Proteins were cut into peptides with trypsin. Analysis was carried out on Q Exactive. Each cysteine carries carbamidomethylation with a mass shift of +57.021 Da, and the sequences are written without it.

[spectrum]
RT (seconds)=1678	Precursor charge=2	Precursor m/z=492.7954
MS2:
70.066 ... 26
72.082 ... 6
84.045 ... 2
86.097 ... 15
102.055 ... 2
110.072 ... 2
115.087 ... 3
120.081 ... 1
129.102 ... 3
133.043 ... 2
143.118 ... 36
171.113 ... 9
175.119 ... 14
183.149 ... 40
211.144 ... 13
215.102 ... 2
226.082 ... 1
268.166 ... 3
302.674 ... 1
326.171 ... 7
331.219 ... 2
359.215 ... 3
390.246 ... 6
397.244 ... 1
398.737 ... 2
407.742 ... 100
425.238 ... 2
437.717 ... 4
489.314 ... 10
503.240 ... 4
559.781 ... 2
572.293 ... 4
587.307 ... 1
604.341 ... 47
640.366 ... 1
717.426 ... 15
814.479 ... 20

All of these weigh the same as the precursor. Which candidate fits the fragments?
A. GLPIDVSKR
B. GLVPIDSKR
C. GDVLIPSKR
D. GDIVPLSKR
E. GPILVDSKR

GLPIDVSKR, choice A.

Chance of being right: 99%
Assigned peaks:
m/z 407.742: y7²⁺
m/z 604.341: y5
m/z 183.149: int(LP-CO)
m/z 143.118: a2
m/z 70.066: immonium P
m/z 814.479: y7
m/z 86.097: immonium L/I
m/z 717.426: y6
m/z 175.119: y1
m/z 211.144: int(LP)
m/z 489.314: y4
m/z 171.113: b2
m/z 326.171: int(PID)
m/z 72.082: immonium V
m/z 390.246: y3
m/z 359.215: y6²⁺
m/z 268.166: b3
m/z 398.737: y7-H2O²⁺
m/z 215.102: int(DV)
m/z 425.238: int(PIDV)
m/z 302.674: y5²⁺
m/z 640.366: int(PIDVSK)